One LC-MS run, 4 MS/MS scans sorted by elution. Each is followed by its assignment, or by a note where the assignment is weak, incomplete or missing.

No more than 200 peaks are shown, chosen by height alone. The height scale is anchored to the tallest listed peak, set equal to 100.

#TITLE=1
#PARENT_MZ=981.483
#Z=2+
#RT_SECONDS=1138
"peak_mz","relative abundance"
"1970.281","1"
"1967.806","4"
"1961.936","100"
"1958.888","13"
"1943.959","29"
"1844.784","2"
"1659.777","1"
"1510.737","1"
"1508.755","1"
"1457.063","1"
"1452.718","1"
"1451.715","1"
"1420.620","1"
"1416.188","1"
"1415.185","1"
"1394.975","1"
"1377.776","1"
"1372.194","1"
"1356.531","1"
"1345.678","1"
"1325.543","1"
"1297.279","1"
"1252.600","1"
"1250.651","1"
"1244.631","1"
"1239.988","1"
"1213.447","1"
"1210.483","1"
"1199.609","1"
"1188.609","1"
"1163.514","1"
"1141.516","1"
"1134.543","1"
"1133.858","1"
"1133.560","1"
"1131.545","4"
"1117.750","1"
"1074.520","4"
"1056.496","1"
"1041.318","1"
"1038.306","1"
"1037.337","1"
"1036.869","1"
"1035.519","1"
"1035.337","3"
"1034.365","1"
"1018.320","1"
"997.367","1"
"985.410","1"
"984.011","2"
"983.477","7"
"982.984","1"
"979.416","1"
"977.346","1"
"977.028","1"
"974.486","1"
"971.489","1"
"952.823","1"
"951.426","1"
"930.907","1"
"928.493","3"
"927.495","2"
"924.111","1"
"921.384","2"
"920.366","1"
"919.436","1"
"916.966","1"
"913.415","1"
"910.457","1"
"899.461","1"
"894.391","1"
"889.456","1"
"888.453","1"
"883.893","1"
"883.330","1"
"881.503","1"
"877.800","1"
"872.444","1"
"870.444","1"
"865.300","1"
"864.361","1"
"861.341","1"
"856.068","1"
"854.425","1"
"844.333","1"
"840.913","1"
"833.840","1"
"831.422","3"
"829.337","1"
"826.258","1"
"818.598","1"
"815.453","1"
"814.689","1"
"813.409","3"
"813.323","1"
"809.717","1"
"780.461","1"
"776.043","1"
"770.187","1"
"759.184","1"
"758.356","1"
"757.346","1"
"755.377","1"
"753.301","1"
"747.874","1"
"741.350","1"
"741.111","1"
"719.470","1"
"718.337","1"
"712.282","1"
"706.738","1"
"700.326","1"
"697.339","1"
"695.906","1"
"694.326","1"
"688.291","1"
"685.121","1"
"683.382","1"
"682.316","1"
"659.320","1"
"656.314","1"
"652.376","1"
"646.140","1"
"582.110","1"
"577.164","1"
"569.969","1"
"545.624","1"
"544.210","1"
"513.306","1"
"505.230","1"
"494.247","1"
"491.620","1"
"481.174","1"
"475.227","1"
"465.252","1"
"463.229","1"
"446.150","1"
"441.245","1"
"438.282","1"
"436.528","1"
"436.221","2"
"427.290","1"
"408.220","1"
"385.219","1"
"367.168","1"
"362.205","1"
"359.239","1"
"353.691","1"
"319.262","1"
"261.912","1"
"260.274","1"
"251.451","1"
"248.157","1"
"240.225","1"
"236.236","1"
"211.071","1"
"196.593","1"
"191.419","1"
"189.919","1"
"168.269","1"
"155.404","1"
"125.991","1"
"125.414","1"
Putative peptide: EPQVYTLPPSRE[Carbamidomethyl]EMTK
Certainty: 0.10
Could also be: EPQVYTLPPSREE[Carbamidomethyl]MTK (prob. 0.10); EPQVYTLPPSREEM[Carbamidomethyl]TK (prob. 0.10); other (prob. 0.70)
Positional isomers that this scan does not fully resolve.
Fragment ions (top candidate):
| m/z | ion |
|---|---|
| 248.157 | y2 |
| 436.221 | b4-H2O |
| 700.326 | b6-H2O |
| 718.337 | b6 |
| 813.409 | b7-H2O |
| 831.422 | b7 |
| 910.457 | b8-H2O |
| 916.966 | y15 2+ |
| 919.436 | y7-H2O |
| 928.493 | b8 |
| 1131.545 | y9 |
| 1244.631 | y10 |
| 1250.651 | b11-H2O |
| 1345.678 | y11 |
| 1508.755 | y12 |

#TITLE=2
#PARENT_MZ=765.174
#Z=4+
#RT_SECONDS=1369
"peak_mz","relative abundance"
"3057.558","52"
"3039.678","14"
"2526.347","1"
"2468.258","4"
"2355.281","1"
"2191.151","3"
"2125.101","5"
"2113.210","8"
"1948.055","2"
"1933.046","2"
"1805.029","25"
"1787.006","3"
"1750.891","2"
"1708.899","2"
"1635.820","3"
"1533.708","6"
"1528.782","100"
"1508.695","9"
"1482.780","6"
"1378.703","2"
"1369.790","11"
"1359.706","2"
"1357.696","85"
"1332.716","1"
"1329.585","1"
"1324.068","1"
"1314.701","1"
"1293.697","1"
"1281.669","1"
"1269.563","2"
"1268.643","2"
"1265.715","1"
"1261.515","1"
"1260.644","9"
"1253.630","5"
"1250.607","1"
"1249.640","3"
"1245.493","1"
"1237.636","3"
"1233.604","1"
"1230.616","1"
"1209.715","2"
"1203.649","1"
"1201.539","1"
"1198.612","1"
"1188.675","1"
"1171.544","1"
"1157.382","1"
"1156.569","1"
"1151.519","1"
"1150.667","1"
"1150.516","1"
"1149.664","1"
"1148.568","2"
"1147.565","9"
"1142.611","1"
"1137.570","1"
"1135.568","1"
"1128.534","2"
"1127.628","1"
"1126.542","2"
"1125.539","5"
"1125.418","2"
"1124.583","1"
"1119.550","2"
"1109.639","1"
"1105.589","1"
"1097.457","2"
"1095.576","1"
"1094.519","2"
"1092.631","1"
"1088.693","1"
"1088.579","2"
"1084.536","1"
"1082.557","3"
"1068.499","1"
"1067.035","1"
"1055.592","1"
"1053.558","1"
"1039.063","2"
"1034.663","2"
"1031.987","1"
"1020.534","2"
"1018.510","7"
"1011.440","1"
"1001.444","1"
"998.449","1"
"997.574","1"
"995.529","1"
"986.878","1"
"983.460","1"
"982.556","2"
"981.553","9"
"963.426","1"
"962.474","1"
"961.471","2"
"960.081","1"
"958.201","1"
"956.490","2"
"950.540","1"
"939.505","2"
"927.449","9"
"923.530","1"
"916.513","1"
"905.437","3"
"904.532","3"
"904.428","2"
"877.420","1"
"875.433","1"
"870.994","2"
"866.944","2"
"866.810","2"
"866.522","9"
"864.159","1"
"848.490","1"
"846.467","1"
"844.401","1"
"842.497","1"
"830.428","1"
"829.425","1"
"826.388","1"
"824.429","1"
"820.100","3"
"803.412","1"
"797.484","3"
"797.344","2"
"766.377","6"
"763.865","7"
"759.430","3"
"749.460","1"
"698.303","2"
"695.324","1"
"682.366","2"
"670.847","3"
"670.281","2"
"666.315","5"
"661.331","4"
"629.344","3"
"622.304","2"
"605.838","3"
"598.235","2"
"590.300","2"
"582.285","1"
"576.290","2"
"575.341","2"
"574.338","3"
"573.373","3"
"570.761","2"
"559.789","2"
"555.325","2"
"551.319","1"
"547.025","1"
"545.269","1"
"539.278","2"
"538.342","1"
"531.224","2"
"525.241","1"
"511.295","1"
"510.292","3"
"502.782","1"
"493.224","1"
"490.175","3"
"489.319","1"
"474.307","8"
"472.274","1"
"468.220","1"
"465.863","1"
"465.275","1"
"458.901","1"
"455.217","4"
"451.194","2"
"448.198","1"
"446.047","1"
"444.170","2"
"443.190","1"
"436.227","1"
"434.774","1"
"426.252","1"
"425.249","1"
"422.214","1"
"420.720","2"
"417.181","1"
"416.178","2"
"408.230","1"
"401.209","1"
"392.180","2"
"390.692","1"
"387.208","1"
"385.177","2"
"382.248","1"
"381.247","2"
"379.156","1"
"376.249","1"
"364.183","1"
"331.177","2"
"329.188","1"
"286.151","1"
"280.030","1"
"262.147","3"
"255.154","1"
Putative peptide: VSDIRPGSDPTKPDATLVVKN[Deamidated]HQLIVTR
Certainty: 0.75
Could also be: other (prob. 0.25)
Fragment ions:
| m/z | ion |
|---|---|
| 425.249 | y7-NH3 2+ |
| 455.217 | b9-H2O 2+ |
| 555.325 | y9 2+ |
| 866.522 | y7 |
| 866.944 | b17-H2O 2+ |
| 927.449 | b9 |
| 981.553 | y8 |
| 982.556 | y8 13C |
| 986.878 | y27 3+ |
| 1039.063 | b20 2+ |
| 1092.631 | y9-NH3 |
| 1109.639 | y9 |
| 1125.539 | b11 |
| 1126.542 | b11 13C |
| 1253.630 | b12 |
| 1369.790 | y25-H2O 2+ |
| 1750.891 | b17 |
| 1787.006 | y16-H2O |
| 1805.029 | y16 |
| 2113.210 | y19-H2O |

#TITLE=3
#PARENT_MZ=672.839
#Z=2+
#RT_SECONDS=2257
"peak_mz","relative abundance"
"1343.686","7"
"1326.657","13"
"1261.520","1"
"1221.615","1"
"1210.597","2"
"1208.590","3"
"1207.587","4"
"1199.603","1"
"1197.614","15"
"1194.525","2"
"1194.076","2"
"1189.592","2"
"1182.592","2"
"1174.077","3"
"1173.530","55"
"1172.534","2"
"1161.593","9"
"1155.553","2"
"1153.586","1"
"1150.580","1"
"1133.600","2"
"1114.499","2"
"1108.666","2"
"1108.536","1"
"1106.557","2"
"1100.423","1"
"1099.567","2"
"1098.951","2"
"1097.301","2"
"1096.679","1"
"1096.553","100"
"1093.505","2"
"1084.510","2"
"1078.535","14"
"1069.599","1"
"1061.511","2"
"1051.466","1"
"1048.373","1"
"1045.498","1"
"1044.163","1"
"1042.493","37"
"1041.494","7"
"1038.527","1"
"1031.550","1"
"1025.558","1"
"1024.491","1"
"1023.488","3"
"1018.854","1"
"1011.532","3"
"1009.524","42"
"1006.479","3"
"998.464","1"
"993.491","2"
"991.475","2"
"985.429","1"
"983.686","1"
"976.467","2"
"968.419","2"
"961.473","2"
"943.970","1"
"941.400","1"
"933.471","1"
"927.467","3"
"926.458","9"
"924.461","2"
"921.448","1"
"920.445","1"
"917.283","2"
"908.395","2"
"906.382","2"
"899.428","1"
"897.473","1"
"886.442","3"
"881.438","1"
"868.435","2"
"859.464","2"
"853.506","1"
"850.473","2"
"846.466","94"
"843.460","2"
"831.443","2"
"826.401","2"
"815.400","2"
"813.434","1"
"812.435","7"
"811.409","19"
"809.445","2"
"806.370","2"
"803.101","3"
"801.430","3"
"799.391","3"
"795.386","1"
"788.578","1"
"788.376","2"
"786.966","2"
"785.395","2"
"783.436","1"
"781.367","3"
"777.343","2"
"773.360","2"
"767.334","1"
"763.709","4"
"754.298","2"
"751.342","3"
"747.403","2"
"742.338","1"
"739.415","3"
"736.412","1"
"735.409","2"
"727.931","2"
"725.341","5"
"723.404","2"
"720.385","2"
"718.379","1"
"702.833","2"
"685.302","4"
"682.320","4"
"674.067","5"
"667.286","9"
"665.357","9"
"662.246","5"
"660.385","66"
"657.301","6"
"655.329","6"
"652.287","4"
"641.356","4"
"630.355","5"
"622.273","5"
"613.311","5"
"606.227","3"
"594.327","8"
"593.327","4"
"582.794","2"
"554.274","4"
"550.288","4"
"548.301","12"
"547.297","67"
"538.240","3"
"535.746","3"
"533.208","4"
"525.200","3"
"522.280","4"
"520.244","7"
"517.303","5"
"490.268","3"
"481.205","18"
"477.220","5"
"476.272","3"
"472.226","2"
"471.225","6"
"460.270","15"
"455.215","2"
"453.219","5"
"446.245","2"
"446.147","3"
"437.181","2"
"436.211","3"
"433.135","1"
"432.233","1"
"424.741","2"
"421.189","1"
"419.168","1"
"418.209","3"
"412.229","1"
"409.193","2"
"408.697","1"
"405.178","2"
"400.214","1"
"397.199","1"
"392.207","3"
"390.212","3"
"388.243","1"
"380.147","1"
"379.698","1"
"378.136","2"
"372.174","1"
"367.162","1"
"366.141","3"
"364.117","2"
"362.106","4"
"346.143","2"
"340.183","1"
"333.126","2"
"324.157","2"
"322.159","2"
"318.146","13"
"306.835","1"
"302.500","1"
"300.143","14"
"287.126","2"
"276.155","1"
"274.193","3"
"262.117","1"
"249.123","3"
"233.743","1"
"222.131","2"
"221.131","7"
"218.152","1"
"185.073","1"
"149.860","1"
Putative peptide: FTSYWISWVR
Certainty: 0.99
Could also be: n/a
Fragment ions:
| m/z | ion |
|---|---|
| 221.131 | a2 |
| 249.123 | b2 |
| 274.193 | y2 |
| 318.146 | b3-H2O |
| 437.181 | SYW internal |
| 460.270 | y3 |
| 481.205 | b4-H2O |
| 547.297 | y4 |
| 548.301 | y4 13C |
| 657.301 | a5 |
| 660.385 | y5 |
| 667.286 | b5-H2O |
| 685.302 | b5 |
| 846.466 | y6 |
| 1009.524 | y7 |
| 1078.535 | y8-H2O |
| 1096.553 | y8 |
| 1197.614 | y9 |

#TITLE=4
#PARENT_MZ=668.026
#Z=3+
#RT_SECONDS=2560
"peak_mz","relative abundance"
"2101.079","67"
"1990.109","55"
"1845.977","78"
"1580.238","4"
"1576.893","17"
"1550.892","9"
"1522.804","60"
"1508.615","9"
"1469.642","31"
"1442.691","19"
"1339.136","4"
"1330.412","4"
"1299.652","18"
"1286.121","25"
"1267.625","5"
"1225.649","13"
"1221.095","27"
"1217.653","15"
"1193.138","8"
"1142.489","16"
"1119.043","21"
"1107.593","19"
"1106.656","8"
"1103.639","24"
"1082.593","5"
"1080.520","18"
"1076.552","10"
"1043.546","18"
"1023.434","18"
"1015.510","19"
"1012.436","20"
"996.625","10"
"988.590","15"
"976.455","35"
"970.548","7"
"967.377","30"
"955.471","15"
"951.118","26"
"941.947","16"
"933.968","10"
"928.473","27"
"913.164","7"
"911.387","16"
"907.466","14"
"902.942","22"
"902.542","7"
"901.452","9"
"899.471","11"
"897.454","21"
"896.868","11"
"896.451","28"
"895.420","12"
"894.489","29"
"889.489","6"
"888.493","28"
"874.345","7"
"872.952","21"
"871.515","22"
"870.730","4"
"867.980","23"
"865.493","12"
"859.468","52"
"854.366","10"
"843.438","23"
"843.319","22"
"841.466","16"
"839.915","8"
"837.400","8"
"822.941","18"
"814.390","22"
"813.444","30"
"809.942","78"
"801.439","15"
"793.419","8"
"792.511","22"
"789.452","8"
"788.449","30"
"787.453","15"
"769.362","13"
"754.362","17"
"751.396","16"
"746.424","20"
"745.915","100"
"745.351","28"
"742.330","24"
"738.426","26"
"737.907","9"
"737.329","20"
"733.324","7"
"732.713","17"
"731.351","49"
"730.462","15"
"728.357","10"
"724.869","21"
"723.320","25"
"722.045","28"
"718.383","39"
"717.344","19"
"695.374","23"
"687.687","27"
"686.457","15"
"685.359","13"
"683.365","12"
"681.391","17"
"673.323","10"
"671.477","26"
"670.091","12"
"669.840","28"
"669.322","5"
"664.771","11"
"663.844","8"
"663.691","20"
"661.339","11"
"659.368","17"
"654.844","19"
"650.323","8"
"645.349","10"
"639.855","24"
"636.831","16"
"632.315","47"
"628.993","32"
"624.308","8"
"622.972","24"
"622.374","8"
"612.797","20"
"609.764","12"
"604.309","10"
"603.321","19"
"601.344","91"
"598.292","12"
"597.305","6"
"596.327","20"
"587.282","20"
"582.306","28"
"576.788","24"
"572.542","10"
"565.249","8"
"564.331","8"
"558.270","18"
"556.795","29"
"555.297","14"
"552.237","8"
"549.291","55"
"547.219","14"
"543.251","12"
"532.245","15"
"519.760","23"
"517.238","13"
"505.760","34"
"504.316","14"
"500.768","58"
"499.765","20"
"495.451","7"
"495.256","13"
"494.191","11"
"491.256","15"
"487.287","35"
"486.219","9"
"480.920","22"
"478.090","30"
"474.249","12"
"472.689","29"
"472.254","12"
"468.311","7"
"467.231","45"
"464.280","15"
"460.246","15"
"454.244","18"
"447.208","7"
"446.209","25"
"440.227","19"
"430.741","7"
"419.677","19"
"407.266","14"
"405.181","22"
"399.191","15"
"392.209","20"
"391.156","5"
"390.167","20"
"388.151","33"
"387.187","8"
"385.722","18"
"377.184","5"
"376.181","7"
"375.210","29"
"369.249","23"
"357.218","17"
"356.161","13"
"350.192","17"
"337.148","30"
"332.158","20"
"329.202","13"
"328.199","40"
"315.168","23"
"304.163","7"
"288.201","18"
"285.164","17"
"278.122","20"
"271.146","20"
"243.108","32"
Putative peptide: GVNLQEFLNVTSVH[Carbamidomethyl]LFK
Certainty: 0.35
Could also be: other (prob. 0.65)
Fragment ions:
| m/z | ion |
|---|---|
| 407.266 | y3 |
| 495.256 | b5-NH3 |
| 601.344 | y4 |
| 624.308 | b6-NH3 |
| 681.391 | y11 2+ |
| 745.915 | y12 2+ |
| 787.453 | y6 |
| 809.942 | y13 2+ |
| 888.493 | y7 |
| 889.489 | y7 13C |
| 928.473 | b16 2+ |
| 970.548 | y8-NH3 |
| 1015.510 | b9 |
| 1845.977 | y15 |

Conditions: The sample under study is from Homo sapiens. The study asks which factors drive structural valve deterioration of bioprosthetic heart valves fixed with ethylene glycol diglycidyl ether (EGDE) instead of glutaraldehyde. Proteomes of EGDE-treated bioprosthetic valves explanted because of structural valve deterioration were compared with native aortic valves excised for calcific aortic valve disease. The proteins were cleaved with trypsin. Analysis was carried out on maXis.